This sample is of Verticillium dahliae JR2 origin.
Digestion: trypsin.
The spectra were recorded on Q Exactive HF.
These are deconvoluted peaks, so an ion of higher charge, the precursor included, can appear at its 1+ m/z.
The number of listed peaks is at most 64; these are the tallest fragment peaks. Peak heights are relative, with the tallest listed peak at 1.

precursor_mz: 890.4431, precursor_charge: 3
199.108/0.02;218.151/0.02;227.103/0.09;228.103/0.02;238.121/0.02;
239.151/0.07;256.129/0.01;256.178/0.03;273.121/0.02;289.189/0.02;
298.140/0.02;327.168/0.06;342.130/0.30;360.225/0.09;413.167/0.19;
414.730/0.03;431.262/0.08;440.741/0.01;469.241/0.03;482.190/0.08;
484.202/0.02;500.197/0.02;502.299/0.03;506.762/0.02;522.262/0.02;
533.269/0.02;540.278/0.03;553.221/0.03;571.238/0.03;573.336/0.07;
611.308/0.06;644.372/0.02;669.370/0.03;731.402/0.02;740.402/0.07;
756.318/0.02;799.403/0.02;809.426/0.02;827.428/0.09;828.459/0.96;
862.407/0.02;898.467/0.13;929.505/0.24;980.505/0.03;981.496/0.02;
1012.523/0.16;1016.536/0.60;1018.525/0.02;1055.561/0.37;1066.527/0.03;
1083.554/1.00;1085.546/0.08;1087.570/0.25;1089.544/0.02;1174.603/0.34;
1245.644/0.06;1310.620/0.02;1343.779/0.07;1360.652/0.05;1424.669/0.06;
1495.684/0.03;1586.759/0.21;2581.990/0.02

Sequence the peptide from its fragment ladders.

Precursor at m/z 890.4431 and 3+, hence neutral mass 2668.307 Da.

y ions read from the C-terminal end; the starting point is water plus a proton (19.018):
y2 218.151: +199.133 = possibly A + K (order not shown)
y3 289.189: +71.038 = A
y4 360.225: +71.036 = A
y5 431.262: +71.037 = A
y6 502.299: +71.037 = A
y7 573.336: +71.037 = A
y8 644.372: +71.036 = A
y9 731.402: +87.030 = S
y10 828.459: +97.057 = P
y11 929.505: +101.046 = T
y12 1016.536: +87.031 = S
y13 1087.570: +71.034 = A
y14 1174.603: +87.033 = S
y15 1245.644: +71.041 = A
y16 1360.652: +115.008 = D
y18 1586.759: +226.107 = possibly E + P (order not shown)
Step from the last y ion to MH+: 1082.56 = a stretch of undetermined residues

b series, reading in from the N-terminus, initial value a proton (1.007):
b2 256.178: +255.171 = possibly R + V (order not shown)
b? 669.370: +413.192 = a stretch of undetermined residues
b? 740.402: +71.032 = A
b? 827.428: +87.026 = S
b? 898.467: +71.039 = A
b? 1012.523: +114.056 = N
b? 1083.554: +71.031 = A
b? 1424.669: +341.115 = a stretch of undetermined residues

Combined: [255.171][413.192]ASANA[226.107]DASASTPSAAAAAA[199.133]. These steps give only the mass of each gap.

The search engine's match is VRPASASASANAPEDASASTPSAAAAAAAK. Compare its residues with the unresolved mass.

VR weighs 255.170, for the gap of 255.171.
PASAS weighs 413.191, for the gap of 413.192.
PE weighs 226.095, for the gap of 226.107.
AK weighs 199.132, for the gap of 199.133.
The whole peptide comes to 2668.305 Da, against 2668.307 measured.

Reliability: high
Assigned peaks: y2 = 218.151, y3 = 289.189, y4 = 360.225, y5 = 431.262, y6 = 502.299, y7 = 573.336, y8 = 644.372, y9 = 731.402, y10 = 828.459, y10²⁺ = 414.730, y11 = 929.505, y12 = 1016.536, y13 = 1087.570, y14 = 1174.603, y15 = 1245.644, y16 = 1360.652, y18 = 1586.759, b2 = 256.178, b7 = 669.370, b8 = 740.402, b9 = 827.428, b10 = 898.467, b11 = 1012.523, b11²⁺ = 506.762, b12 = 1083.554, b15 = 1424.669, b16 = 1495.684, b2-NH3 = 239.151, b9-H2O = 809.426, b10-H2O²⁺ = 440.741, b12-NH3 = 1066.527, b12-H2O²⁺ = 533.269, b19-NH3²⁺ = 862.407, a12 = 1055.561, internal-TP = 199.108, internal-PE = 227.103, internal-PAS-H2O = 238.121, internal-PAS = 256.129, internal-SAN = 273.121, internal-APE = 298.140, internal-PASA = 327.168, internal-PED = 342.130, internal-APED = 413.167, internal-PSAAAA = 469.241, internal-PEDAS = 500.197, internal-PEDASA = 571.238